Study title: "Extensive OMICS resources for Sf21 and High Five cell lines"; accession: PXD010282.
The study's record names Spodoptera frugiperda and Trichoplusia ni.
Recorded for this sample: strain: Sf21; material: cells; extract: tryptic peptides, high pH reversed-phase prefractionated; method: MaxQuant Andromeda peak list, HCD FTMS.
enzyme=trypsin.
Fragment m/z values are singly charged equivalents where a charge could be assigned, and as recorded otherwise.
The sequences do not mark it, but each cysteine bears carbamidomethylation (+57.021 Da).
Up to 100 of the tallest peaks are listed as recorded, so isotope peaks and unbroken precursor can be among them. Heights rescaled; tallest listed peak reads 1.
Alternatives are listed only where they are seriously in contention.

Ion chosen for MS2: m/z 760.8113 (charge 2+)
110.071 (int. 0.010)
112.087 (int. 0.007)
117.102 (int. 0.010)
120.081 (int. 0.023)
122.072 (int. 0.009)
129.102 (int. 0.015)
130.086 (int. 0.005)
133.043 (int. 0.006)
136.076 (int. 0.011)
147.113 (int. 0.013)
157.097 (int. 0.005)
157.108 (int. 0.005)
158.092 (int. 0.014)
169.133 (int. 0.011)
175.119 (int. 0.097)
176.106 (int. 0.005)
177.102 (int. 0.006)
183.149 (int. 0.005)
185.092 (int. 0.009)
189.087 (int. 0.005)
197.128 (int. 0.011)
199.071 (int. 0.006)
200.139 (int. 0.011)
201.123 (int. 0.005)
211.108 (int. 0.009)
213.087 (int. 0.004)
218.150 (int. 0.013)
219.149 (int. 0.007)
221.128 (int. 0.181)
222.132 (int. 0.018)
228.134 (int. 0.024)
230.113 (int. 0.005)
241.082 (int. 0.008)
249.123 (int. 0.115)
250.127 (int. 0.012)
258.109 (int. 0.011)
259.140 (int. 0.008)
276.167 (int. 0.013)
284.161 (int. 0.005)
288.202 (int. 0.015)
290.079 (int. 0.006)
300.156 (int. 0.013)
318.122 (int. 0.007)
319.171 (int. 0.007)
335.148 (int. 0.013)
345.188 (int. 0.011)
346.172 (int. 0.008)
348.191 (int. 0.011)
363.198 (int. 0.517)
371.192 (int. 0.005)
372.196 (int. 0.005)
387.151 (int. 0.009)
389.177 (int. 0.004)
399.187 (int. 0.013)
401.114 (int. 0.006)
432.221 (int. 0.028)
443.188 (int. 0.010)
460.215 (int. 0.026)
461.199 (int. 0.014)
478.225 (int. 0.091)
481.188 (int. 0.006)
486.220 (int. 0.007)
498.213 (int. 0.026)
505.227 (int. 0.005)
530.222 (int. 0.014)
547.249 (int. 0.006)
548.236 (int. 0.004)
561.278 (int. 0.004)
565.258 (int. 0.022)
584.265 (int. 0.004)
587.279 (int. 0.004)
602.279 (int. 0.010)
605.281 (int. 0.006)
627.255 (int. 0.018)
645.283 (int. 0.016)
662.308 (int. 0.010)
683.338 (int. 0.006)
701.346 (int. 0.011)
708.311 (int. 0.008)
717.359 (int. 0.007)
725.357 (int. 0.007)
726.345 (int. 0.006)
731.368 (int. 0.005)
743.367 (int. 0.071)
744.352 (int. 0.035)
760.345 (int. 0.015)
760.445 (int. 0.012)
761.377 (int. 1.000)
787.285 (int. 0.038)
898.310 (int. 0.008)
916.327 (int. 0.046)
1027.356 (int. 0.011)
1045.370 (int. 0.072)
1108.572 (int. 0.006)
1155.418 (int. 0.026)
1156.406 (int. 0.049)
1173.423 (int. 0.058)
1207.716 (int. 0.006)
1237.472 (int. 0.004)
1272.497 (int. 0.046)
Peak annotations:
175.119: y(1) +R
335.148: y(2) +C
498.213: y(3) +Y
627.255: y(4) +E
787.285: y(5) +C
916.327: y(6) +E
1045.370: y(7) +E
1173.423: y(8) +Q
1272.497: y(9) +V
249.123: b(2) +TF
348.191: b(3) +V
157.108: y(1)-H2O
158.092: y(1)-NH3
318.122: y(2)-NH3
481.188: y(3)-NH3
898.310: y(6)-H2O
1027.356: y(7)-H2O
1155.418: y(8)-H2O
1156.406: y(8)-NH3
587.279: b(5)-H2O
221.128: a(2)
200.139: VQ-CO internal
228.134: VQ internal
230.113: QE-CO internal
258.109: QE internal
290.079: EC internal
387.151: QEE internal
486.220: VQEE internal
112.087: imm R-NH3
120.081: imm F
133.043: imm C(cam)
136.076: imm Y
222.132: a(2) iso1
250.127: b(2) iso1
Best hit: TFVQEECEYCR
How sure: 0.99
Lower-ranked matches: none in contention
Modified residues: only the fixed ones; Monoisotopic mass: 1519.6072 Da; Bonds covered: 9 of 10; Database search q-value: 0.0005; Organism: Spodoptera frugiperda; Neutral mass: 1519.608 Da; Residues the ladder does not order: T1-F2